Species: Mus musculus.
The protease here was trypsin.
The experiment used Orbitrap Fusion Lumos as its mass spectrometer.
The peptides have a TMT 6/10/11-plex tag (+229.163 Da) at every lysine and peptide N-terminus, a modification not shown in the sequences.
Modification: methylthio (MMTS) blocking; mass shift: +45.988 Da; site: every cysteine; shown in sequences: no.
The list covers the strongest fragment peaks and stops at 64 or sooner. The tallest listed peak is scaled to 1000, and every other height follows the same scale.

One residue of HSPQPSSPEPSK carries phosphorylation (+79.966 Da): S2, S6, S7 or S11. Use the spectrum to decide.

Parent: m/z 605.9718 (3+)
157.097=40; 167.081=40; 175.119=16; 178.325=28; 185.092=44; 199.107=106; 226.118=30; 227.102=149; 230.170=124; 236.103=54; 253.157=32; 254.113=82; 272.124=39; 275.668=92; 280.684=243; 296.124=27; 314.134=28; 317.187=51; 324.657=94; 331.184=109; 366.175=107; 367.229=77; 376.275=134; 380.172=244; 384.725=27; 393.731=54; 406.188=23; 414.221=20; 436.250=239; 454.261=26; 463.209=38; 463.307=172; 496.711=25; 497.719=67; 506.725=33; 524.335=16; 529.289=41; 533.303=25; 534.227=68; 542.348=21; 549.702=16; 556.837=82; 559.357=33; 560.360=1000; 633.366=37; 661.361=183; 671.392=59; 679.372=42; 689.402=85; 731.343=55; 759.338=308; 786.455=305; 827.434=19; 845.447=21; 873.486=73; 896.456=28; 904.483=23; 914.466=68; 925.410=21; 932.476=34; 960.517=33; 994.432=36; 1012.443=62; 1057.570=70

Localization to S2 is in line with b4++ at 380.172, b4 at 759.338 and y8 at 1057.570; localization to S6 is not. Placement on S2 fits b4++ at 380.172, b4 at 759.338 and y6 at 873.486; placement on S7 does not. Ion(s) y3 at 560.360, b4 at 759.338 and y5 at 786.455: match for S2, no match for S11. S2 bears the modification, and the peptide is HS(ph)PQPSSPEPSK.

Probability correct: 99%
Peak assignments:
376.275  y1
463.307  y2
560.360  y3
280.684  y3++
689.402  y4
786.455  y5
393.731  y5++
873.486  y6
960.517  y7
1057.570  y8
529.289  y8++
367.229  b1
534.227  b2
759.338  b4
380.172  b4++
542.348  y3-H2O
671.392  y4-H2O
384.725  y5-H2O++
436.250  b2-H3PO4
533.303  b3-H3PO4
661.361  b4-H3PO4
331.184  b4-H3PO4++
845.447  b6-H3PO4
925.410  b6-H2O
463.209  b6-H2O++
932.476  b7-H3PO4
1012.443  b7-H2O
506.725  b7-H2O++
731.343  a4
157.097  int. PS-CO
167.081  int. PS-H2O
185.092  int. PS
199.107  int. PE-CO
226.118  int. PQ
227.102  int. PE
254.113  int. PSS-H2O
272.124  int. PSS
296.124  int. SPE-H2O
314.134  int. SPE
230.170  intact tag